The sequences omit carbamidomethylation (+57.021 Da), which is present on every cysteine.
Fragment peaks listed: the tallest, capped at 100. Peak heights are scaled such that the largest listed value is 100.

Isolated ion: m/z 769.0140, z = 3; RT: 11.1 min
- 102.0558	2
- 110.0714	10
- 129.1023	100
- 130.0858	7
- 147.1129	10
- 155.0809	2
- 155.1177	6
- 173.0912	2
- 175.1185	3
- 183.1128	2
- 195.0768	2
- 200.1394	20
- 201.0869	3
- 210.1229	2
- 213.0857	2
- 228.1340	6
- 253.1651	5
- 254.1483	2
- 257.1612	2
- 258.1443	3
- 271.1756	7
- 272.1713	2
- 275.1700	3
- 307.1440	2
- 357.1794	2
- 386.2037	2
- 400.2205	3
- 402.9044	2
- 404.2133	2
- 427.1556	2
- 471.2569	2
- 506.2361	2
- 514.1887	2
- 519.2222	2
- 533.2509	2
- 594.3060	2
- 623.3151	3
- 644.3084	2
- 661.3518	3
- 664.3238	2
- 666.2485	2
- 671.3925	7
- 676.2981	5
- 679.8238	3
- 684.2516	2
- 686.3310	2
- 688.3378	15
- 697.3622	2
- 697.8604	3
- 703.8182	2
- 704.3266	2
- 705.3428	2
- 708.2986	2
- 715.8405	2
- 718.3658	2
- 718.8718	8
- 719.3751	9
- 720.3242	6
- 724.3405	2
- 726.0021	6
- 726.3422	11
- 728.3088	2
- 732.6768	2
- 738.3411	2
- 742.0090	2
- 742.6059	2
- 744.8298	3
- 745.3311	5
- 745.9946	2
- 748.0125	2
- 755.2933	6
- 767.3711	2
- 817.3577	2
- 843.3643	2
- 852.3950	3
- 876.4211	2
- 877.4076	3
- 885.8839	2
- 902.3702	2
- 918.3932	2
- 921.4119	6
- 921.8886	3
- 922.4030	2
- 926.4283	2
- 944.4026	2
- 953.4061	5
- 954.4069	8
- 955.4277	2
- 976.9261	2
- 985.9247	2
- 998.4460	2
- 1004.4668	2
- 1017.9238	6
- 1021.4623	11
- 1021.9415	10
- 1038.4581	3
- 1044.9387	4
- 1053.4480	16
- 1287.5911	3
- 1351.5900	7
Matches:
1) AKAEASSGDHPTDTEM(ox)KEEQK: 99%
Modifications: oxidation on M16
Monoisotopic mass: 2304.0176 Da
Precursor error: +1.1 ppm
Bonds covered: 13 of 20
Species: Homo sapiens
Order not shown by the fragments: S6-D9, P11-D13, T14-M16
Fragment matches: y1 (147.11); y2 (275.17); y3 (404.21); y4 (533.25); y5 (661.35); y8 (1038.46); y11 (1351.59); y11 2+ (676.30); y12 2+ (744.83); y17 2+ (953.41); y18 2+ (1017.92); y19 2+ (1053.45); y20 3+ (745.33); b2 (200.14); b3 (271.18); b4 (400.22); b5 (471.26); b9 (817.36); y1-H2O (129.10); y1-NH3 (130.09); y2-H2O (257.16); y2-NH3 (258.14); y3-H2O (386.20); y8-NH3 (1021.46); y11-CH4SO 2+ (644.31); y17-CH4SO 2+ (921.41); y17-H2O 2+ (944.40); y18-CH4SO 2+ (985.92); y19-NH3 2+ (1044.94); b2-NH3 (183.11); b3-H2O (253.17); b3-NH3 (254.15); Imm-E (102.06); Imm-H (110.07)

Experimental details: Organism of origin: Homo sapiens. Experimental condition: run type: fraction series; strain: MHCC97H; material: cells; health: hepatocellular carcinoma; method: Q Exactive, data-dependent LC-MS/MS. Fragmentation = HCD.